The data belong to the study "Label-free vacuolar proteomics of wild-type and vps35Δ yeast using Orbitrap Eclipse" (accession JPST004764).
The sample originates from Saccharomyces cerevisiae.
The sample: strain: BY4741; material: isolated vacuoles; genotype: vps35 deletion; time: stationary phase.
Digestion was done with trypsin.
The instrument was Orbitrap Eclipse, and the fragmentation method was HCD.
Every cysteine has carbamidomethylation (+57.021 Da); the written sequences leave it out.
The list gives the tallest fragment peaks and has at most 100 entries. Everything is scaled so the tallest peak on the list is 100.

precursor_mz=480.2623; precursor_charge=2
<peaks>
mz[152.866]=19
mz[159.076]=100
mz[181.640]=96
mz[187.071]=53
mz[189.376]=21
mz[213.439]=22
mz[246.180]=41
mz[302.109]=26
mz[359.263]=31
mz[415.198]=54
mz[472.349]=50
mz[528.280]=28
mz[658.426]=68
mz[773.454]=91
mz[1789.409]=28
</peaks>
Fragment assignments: a2 = 159.076; b2 = 187.071; y2 = 246.180; y3 = 359.263; int(DWL) = 415.198; y4 = 472.349; int(DWLL) = 528.280; y5 = 658.426; y6 = 773.454
Peptide call: DADWLLVK 0.99
Modifications: none | Elemental formula: C45H70N10O13 | Matched intensity: 71% | Cleavages seen: 5 of 7 | Protein: Actin cytoskeleton-regulatory complex protein SLA1 (SLA1, P32790) | Organism: Saccharomyces cerevisiae | Precursor neutral mass: 958.510 Da